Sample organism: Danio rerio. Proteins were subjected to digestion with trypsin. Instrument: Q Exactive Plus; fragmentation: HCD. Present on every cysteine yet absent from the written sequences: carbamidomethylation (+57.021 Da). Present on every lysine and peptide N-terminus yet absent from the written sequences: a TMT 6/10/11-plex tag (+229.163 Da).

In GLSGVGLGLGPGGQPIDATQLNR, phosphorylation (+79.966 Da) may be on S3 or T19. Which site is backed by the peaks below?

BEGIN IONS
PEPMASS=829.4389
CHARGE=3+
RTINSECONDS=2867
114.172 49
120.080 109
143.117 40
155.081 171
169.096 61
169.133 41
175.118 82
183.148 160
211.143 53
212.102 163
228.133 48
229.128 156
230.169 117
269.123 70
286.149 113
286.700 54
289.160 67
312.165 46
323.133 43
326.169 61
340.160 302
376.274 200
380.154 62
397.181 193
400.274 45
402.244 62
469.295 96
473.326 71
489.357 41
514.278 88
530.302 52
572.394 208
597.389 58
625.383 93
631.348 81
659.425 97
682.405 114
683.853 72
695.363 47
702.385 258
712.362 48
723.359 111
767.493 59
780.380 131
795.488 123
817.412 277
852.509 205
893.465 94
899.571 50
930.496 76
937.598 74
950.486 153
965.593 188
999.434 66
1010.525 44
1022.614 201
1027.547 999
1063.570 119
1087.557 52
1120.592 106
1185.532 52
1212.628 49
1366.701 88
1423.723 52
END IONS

The modification lies on S3, hence GLS[+79.9663]GVGLGLGPGGQPIDATQLNR. A fit to y6 at 702.385, y7 at 817.412 and y9 at 1027.547 is obtained with S3 and not with T19.

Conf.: confident
Peak assignments: 175.118 (y1) | 289.160 (y2) | 402.244 (y3) | 530.302 (y4) | 631.348 (y5) | 702.385 (y6) | 817.412 (y7) | 930.496 (y8) | 1027.547 (y9) | 514.278 (y9(2+)) | 1212.628 (y11) | 1366.701 (y13) | 683.853 (y13(2+)) | 1423.723 (y14) | 712.362 (y14(2+)) | 400.274 (b2) | 723.359 (b5) | 780.380 (b6) | 893.465 (b7) | 950.486 (b8) | 1063.570 (b9) | 1120.592 (b10) | 1010.525 (y9-NH3) | 469.295 (b3-H3PO4) | 625.383 (b5-H3PO4) | 682.405 (b6-H3PO4) | 795.488 (b7-H3PO4) | 852.509 (b8-H3PO4) | 965.593 (b9-H3PO4) | 1022.614 (b10-H3PO4) | 695.363 (a5) | 155.081 (GP internal) | 183.148 (PI-CO internal) | 211.143 (PI internal) | 212.102 (GPG internal) | 228.133 (LN internal) | 269.123 (GPGG internal) | 326.169 (PID internal) | 340.160 (PGGQ internal) | 230.169 (whole tag)